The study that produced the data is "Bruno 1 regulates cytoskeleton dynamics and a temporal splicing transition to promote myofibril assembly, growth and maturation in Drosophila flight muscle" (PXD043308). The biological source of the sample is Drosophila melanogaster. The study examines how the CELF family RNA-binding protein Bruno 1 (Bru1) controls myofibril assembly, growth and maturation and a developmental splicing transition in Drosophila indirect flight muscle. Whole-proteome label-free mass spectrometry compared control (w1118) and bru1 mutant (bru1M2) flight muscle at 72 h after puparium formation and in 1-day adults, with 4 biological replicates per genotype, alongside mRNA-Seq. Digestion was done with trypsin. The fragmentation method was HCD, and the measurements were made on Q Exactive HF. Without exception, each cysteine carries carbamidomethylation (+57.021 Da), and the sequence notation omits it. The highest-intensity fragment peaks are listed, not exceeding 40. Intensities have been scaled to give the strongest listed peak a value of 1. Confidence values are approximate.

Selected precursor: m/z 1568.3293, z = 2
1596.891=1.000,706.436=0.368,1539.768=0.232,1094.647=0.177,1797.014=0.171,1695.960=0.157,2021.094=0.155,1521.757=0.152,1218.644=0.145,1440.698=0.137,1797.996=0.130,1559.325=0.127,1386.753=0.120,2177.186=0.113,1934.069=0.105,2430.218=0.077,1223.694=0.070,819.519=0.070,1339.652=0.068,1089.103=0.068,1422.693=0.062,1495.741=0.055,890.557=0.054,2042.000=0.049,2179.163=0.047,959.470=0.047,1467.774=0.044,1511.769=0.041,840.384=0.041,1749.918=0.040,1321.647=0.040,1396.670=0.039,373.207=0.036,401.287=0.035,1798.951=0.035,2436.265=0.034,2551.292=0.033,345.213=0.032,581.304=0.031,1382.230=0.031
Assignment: TTGIVLDSGDGVSHTVPIYEGFALPHAILR
ID confidence: 99%
Modified residues: none; Chemical formula: C142H223N37O43; Theoretical neutral mass: 3134.6400 Da; Mass error: +1.3 ppm; Bond coverage: 16 of 29; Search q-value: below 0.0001; Protein: Actin, indirect flight muscle (Act88F, P83967); Location: 149-178; Organism: Drosophila melanogaster; Observed mass: 3134.644 Da; Order taken from the database: T1-I4, V5-L6, S8-D10, G11-V12, P17-I18, G21-F22, P25-A27, I28-R30
Fragment matches: 401.287 -> y3 | 706.436 -> y6 | 819.519 -> y7 | 890.557 -> y8 | 1094.647 -> y10 | 1223.694 -> y11 | 1386.753 -> y12 | 1596.891 -> y14 | 1695.960 -> y15 | 1797.014 -> y16 | 1934.069 -> y17 | 2021.094 -> y18 | 2177.186 -> y20 | 1089.103 -> y20++ | 2436.265 -> y23 | 1218.644 -> y23++ | 2551.292 -> y24 | 1382.230 -> y26++ | 373.207 -> b4 | 959.470 -> b10 | 1339.652 -> b14 | 1440.698 -> b15 | 1539.768 -> b16 | 2042.000 -> b20 | 2430.218 -> b24 | 1321.647 -> b14-H2O | 1422.693 -> b15-H2O | 1521.757 -> b16-H2O | 345.213 -> a4 | 1511.769 -> a16 | 1559.325 -> precursor-H2O++